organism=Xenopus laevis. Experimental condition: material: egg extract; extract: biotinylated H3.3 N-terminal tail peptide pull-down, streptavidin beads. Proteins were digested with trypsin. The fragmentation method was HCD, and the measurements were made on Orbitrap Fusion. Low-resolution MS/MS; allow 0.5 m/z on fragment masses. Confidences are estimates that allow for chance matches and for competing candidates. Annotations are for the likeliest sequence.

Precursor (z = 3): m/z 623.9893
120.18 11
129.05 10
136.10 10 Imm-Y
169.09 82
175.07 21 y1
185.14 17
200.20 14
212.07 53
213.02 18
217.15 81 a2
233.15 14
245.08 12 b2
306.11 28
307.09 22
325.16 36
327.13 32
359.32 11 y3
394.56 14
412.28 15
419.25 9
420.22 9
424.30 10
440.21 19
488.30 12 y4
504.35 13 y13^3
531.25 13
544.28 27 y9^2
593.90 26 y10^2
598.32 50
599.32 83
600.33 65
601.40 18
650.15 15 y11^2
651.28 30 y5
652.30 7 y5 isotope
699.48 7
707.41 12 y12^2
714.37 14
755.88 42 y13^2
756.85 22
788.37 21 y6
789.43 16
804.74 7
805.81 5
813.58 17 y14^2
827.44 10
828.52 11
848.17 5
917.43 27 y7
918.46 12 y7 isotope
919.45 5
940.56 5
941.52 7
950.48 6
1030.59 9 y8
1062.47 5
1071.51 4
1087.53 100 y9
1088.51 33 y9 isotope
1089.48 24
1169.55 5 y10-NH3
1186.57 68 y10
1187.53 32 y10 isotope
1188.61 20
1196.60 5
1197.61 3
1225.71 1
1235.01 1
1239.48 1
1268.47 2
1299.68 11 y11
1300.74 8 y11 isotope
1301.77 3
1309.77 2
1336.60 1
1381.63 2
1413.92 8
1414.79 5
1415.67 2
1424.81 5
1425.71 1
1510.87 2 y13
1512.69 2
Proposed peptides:
  IMDPNIVGLEHYEIAR [confident, 99%]
Calculated mass: 1868.9455 Da | Precursor error: +0.3 ppm | Share of listed intensity explained: 43% | Backbone bonds with an ion: 13 of 15 | From protein: ATP synthase subunit beta (XELAEV_18013400mg, A0A974DRZ4) | Protein positions: 404-419 | Stretches of unproven order: I1-M2, I14-A15